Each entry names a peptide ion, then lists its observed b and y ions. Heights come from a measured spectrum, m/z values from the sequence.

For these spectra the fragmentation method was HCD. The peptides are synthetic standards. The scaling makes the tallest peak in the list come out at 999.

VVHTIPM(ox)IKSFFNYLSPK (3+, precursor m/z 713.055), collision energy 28
mz=147.113 int=222 = y1
mz=199.144 int=111 = b2
mz=244.166 int=592 = y2
mz=324.197 int=74 = b6++
mz=331.198 int=296 = y3
mz=336.203 int=518 = b3
mz=437.251 int=185 = b4
mz=550.335 int=185 = b5
mz=615.830 int=111 = y10++
mz=765.911 int=74 = b13++
mz=794.423 int=999 = b7
mz=847.442 int=74 = b14++
mz=850.958 int=222 = y14++
mz=868.456 int=185 = y7
mz=901.482 int=703 = y15++
mz=907.507 int=185 = b8
mz=947.500 int=111 = b16++
mz=970.011 int=481 = y16++
mz=1015.525 int=148 = y8
mz=1019.545 int=74 = y17++
mz=1102.557 int=407 = y9
mz=1230.652 int=111 = y10

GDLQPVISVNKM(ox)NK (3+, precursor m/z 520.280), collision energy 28
mz=173.056 int=30 = b2
mz=286.140 int=80 = b3
mz=414.198 int=20 = b4
mz=418.718 int=20 = y7++
mz=475.260 int=70 = y8++
mz=524.795 int=40 = y9++
mz=573.321 int=999 = y10++
mz=637.350 int=60 = y11++
mz=650.329 int=20 = y5
mz=693.892 int=40 = y12++
mz=749.397 int=20 = y6
mz=836.429 int=60 = y7
mz=949.514 int=50 = y8
mz=1145.635 int=10 = y10

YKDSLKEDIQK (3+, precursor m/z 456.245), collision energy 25
mz=147.113 int=230 = y1
mz=292.166 int=154 = b2
mz=380.714 int=77 = y6++
mz=388.255 int=154 = y3
mz=407.193 int=77 = b3
mz=480.772 int=230 = y8++
mz=490.240 int=154 = b8++
mz=503.282 int=77 = y4
mz=538.285 int=999 = y9++
mz=546.782 int=77 = b9++
mz=602.333 int=538 = y10++
mz=607.309 int=77 = b5
mz=632.325 int=230 = y5

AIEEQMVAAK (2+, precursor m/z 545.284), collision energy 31
mz=147.113 int=80 = y1
mz=185.128 int=400 = b2
mz=218.150 int=120 = y2
mz=289.187 int=340 = y3
mz=314.171 int=60 = b3
mz=324.181 int=10 = y6++
mz=388.255 int=190 = y4
mz=443.214 int=10 = b4
mz=519.296 int=150 = y5
mz=647.354 int=210 = y6
mz=776.397 int=350 = y7
mz=905.440 int=999 = y8
mz=1018.524 int=10 = y9

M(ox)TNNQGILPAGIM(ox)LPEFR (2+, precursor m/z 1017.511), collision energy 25
mz=175.119 int=30 = y1
mz=249.090 int=30 = b2
mz=322.187 int=40 = y2
mz=363.133 int=20 = b3
mz=477.176 int=50 = b4
mz=548.283 int=240 = y4
mz=605.235 int=130 = b5
mz=661.367 int=60 = y5
mz=662.256 int=40 = b6
mz=775.340 int=120 = b7
mz=808.402 int=100 = y6
mz=888.424 int=180 = b8
mz=893.469 int=20 = y16++
mz=921.486 int=20 = y7
mz=978.508 int=110 = y8
mz=1049.545 int=30 = y9
mz=1056.514 int=30 = b10
mz=1146.598 int=999 = y10
mz=1226.620 int=20 = b12
mz=1259.682 int=400 = y11
mz=1372.766 int=50 = y12
mz=1429.787 int=160 = y13
mz=1486.739 int=30 = b14
mz=1557.846 int=40 = y14
mz=1671.889 int=20 = y15

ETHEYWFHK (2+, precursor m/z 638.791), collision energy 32
mz=147.113 int=350 = y1
mz=231.098 int=20 = b2
mz=284.172 int=589 = y2
mz=368.156 int=270 = b3
mz=431.240 int=240 = y3
mz=497.199 int=290 = b4
mz=523.746 int=999 = y7++
mz=565.738 int=190 = b8++
mz=574.270 int=250 = y8++
mz=617.319 int=210 = y4
mz=660.262 int=230 = b5
mz=780.383 int=539 = y5
mz=846.342 int=260 = b6
mz=909.425 int=649 = y6
mz=993.410 int=300 = b7
mz=1046.484 int=190 = y7
mz=1130.469 int=100 = b8

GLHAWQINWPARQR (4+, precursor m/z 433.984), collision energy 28
mz=171.113 int=10 = b2
mz=175.119 int=30 = y1
mz=283.148 int=60 = b5++
mz=303.178 int=10 = y2
mz=308.172 int=70 = b3
mz=314.188 int=240 = y5++
mz=347.177 int=30 = b6++
mz=379.209 int=100 = b4
mz=407.228 int=280 = y6++
mz=464.249 int=999 = y7++
mz=520.791 int=579 = y8++
mz=521.608 int=10 = y12+++
mz=565.288 int=70 = b5
mz=584.820 int=60 = y9++
mz=627.369 int=40 = y5
mz=693.347 int=170 = b6
mz=806.431 int=10 = b7

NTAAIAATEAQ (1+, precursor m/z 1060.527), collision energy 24
mz=147.076 int=31 = y1
mz=216.098 int=61 = b2
mz=218.114 int=92 = y2
mz=287.135 int=108 = b3
mz=347.156 int=46 = y3
mz=358.172 int=722 = b4
mz=448.204 int=154 = y4
mz=471.256 int=784 = b5
mz=519.241 int=369 = y5
mz=542.293 int=999 = b6
mz=590.278 int=815 = y6
mz=613.330 int=953 = b7
mz=703.362 int=277 = y7
mz=714.378 int=692 = b8
mz=774.399 int=138 = y8
mz=843.421 int=645 = b9
mz=845.436 int=61 = y9
mz=914.458 int=922 = b10

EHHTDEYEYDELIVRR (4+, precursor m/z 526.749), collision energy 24
mz=310.625 int=91 = b5++
mz=328.732 int=65 = y5++
mz=355.201 int=65 = y8+++
mz=375.146 int=117 = b6++
mz=393.253 int=117 = y6++
mz=404.168 int=26 = b3
mz=450.767 int=272 = y7++
mz=452.570 int=117 = y10+++
mz=456.678 int=104 = b7++
mz=521.199 int=117 = b8++
mz=532.298 int=999 = y8++
mz=567.609 int=13 = y13+++
mz=596.820 int=856 = y9++
mz=620.242 int=26 = b5
mz=658.982 int=39 = y15+++
mz=678.351 int=350 = y10++
mz=742.873 int=117 = y11++
mz=749.285 int=130 = b6
mz=800.386 int=26 = y12++
mz=912.348 int=52 = b7
mz=1041.391 int=13 = b8

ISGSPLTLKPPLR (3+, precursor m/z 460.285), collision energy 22
mz=201.123 int=90 = b2
mz=482.309 int=60 = y4
mz=517.840 int=80 = y9++
mz=561.356 int=20 = y10++
mz=589.866 int=519 = y11++
mz=610.404 int=20 = y5
mz=633.382 int=999 = y12++

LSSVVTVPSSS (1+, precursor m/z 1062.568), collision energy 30
mz=193.082 int=30 = y2
mz=201.123 int=180 = b2
mz=288.155 int=60 = b3
mz=377.167 int=999 = y4
mz=387.224 int=230 = b4
mz=476.235 int=160 = y5
mz=486.292 int=270 = b5
mz=587.340 int=220 = b6
mz=686.408 int=280 = b7